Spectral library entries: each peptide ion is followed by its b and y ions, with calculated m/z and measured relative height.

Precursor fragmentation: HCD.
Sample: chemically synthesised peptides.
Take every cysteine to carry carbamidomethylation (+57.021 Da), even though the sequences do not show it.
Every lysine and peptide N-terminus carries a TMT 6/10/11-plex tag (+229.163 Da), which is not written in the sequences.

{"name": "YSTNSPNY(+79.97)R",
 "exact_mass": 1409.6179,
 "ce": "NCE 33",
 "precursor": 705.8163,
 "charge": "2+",
 "mzs": [175.119, 393.234, 418.149, 480.266, 532.192, 581.313, 629.244, 695.356, 716.276, 782.388, 830.319, 931.367, 993.484, 1018.399, 1236.514],
 "intensities": [679, 999, 120, 410, 40, 220, 549, 689, 490, 869, 160, 220, 180, 549, 270],
 "ann": ["y1", "b1", "y2", "b2", "y3", "b3", "y4", "b4", "y5", "b5", "y6", "y7", "b7", "y8", "b8"]}

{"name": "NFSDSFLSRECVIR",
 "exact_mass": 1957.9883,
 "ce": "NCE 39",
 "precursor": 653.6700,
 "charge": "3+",
 "mzs": [175.119, 288.203, 344.213, 387.271, 460.243, 491.282, 516.785, 547.302, 578.314, 590.319, 633.835, 642.333, 676.345, 693.341, 706.854, 734.864, 780.373, 786.869, 808.398, 836.404, 892.946, 927.441, 1127.557],
 "intensities": [999, 80, 210, 60, 40, 130, 50, 160, 70, 50, 969, 60, 200, 699, 60, 40, 330, 320, 100, 180, 200, 150, 30],
 "ann": ["y1", "y2", "b1", "y3", "y7++", "b2", "y8++", "y4", "b3", "y9++", "y10++", "b9++", "y5", "b4", "b10++", "y12++", "b5", "b11++", "y13++", "b12++", "b13++", "b6", "b8"]}

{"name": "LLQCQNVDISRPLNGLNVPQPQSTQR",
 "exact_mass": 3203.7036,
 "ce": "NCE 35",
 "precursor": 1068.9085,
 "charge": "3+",
 "mzs": [175.119, 303.178, 343.254, 404.225, 456.338, 491.257, 584.397, 716.369, 744.428, 778.924, 872.486, 902.992, 941.480, 946.508, 986.529, 1003.051, 1026.067, 1040.548, 1060.564, 1083.089, 1085.598, 1110.098, 1132.623, 1154.591, 1167.120, 1200.624, 1231.149, 1245.178, 1267.675, 1311.164, 1313.708, 1324.697, 1375.194, 1400.740, 1431.736, 1438.740, 1515.803, 1648.877],
 "intensities": [375, 83, 916, 42, 583, 83, 458, 375, 166, 125, 166, 42, 916, 42, 250, 999, 125, 166, 125, 500, 125, 83, 166, 166, 83, 583, 83, 125, 83, 166, 83, 166, 125, 83, 333, 125, 125, 500],
 "ann": ["y1", "y2", "b1", "y3", "b2", "y4", "b3", "y6", "b4", "b11++", "b5", "y16++", "y8", "y17++", "b6", "y18++", "b16++", "y9", "y19++", "b17++", "b7", "y20++", "b18++", "y10", "y21++", "b8", "y22++", "b20++", "y11", "y23++", "b9", "y12", "y24++", "b10", "y25++", "y13", "b25++", "y15"]}

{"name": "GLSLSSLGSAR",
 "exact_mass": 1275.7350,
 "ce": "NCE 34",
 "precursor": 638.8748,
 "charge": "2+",
 "mzs": [175.119, 246.156, 287.192, 400.276, 487.308, 590.326, 600.392, 677.358, 687.424, 774.456, 790.442, 877.474, 887.540, 944.561, 990.558, 1031.593, 1102.631],
 "intensities": [999, 90, 420, 450, 390, 150, 390, 230, 290, 629, 280, 490, 330, 370, 120, 230, 240],
 "ann": ["y1", "y2", "b1", "b2", "b3", "y6", "b4", "y7", "b5", "b6", "y8", "y9", "b7", "b8", "y10", "b9", "b10"]}

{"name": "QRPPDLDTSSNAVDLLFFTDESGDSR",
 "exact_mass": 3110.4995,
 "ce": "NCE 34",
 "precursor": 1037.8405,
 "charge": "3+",
 "mzs": [120.081, 175.119, 262.151, 412.235, 514.330, 521.231, 526.290, 620.330, 650.274, 663.846, 720.868, 756.386, 765.301, 805.920, 823.462, 863.434, 866.349, 919.976, 976.518, 1013.417, 1152.621, 1160.485, 1273.570, 1386.654, 1501.681],
 "intensities": [20, 80, 330, 120, 30, 100, 240, 20, 140, 40, 330, 280, 40, 170, 100, 999, 170, 280, 130, 240, 30, 330, 160, 30, 70],
 "ann": ["Imm-F", "y1", "y2", "b5++", "b2", "y5", "b7++", "b9++", "y6", "b10++", "b11++", "b12++", "y7", "b13++", "b5", "b14++", "y8", "b15++", "b16++", "y9", "b8", "y10", "y11", "y12", "y13"]}

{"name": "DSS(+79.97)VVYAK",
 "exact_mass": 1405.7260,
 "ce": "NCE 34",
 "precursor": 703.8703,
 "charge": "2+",
 "mzs": [345.197, 376.276, 432.229, 447.313, 599.228, 610.376, 709.445, 797.364, 808.513, 960.428, 1031.465, 1062.543],
 "intensities": [899, 869, 380, 739, 30, 999, 639, 130, 450, 60, 40, 50],
 "ann": ["b1", "y1", "b2", "y2", "b3", "y3", "y4", "b5", "y5", "b6", "b7", "y7"]}